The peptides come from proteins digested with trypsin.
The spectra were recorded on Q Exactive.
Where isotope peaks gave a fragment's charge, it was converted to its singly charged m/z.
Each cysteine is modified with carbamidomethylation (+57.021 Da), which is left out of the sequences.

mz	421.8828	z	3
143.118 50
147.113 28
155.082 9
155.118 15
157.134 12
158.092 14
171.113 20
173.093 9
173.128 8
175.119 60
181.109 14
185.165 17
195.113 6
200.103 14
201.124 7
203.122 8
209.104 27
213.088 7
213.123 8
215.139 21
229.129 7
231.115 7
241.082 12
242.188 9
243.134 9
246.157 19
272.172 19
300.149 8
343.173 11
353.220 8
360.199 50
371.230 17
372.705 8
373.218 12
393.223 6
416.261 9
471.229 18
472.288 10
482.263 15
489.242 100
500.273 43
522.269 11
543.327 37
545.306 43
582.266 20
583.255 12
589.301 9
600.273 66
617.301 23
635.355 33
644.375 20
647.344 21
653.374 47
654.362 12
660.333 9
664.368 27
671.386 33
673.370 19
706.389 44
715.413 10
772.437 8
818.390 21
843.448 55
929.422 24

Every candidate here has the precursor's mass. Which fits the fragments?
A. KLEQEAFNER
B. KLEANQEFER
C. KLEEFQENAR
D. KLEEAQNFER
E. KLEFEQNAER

C (KLEEFQENAR). Count the b and y ions that match: 3 for A, 3 for B, 9 for C, 4 for D and 6 for E.

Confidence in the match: near certain, 99%
Assigned peaks: y(4) at 489.242, y(5)-17 at 600.273, y(1) at 175.119, y(3) at 360.199, b(4) at 500.273, y(5) at 617.301, b(5) at 647.344, y(2) at 246.157, y(4)-18 at 471.229, b(3) at 371.230, b(4)-18 at 482.263, y(1)-17 at 158.092, y(3)-17 at 343.173, b(2) at 242.188, y(5)-18(2+) at 300.149, b(3)-18 at 353.220, y(2)-17 at 229.129